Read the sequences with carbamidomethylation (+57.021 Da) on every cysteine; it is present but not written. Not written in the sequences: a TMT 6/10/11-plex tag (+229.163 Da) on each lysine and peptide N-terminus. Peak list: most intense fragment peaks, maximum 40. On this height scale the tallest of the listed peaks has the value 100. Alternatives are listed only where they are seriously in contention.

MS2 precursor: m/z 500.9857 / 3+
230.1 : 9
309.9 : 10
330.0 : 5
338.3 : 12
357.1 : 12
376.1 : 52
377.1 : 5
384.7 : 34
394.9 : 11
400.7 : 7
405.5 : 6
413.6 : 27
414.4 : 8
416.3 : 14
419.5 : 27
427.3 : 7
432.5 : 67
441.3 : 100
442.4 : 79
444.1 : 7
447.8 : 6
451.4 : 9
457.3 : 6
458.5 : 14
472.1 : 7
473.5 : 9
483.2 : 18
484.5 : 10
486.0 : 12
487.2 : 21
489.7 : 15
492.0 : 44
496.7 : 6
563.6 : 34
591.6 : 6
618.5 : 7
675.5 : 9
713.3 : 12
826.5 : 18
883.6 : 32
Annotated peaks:
m/z 376.1: y1
m/z 563.6: b8^2
m/z 883.6: b6
m/z 413.6: b5^2
m/z 487.2: b2
m/z 826.5: b5
m/z 489.7: b7-18^2
m/z 357.1: b4^2
m/z 713.3: b4
m/z 338.3: y4^2
m/z 394.9: y5^2
m/z 309.9: y3^2
m/z 451.4: y6^2
m/z 675.5: y4
m/z 618.5: y3
m/z 377.1: y1+i
Top candidate: EQILIGLEK
P(correct): 99%
Molecular formula: C63[13C]8H123N13[15N]2O19; Calculated monoisotopic mass: 1499.9329 Da; Cleavages seen: 6 of 8; Protein: Terminal uridylyltransferase 4 (TUT4, Q5TAX3); Position in protein: 973-981; Protein's organism: Homo sapiens; Neutral mass: 1499.935 Da; Residues the ladder does not order: E1-Q2, L7-E8

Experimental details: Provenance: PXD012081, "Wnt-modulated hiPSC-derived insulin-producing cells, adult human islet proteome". The sample comes from Homo sapiens. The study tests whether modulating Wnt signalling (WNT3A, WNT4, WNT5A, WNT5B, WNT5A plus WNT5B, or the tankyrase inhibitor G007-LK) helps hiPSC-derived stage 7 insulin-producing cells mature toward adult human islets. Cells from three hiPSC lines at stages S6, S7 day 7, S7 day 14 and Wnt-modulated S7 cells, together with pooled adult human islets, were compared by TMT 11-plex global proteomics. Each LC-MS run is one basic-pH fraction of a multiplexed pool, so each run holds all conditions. Conditions of this sample: run type: fraction series; material: hiPSC-derived pancreatic endocrine cells and adult pancreatic islets (mixed in TMT pool); extract: basic pH reversed-phase peptide fraction. The sample was digested using trypsin. Which instrument and fragmentation? Orbitrap Fusion and CID. The fragment scans are low resolution (about ±0.5 m/z).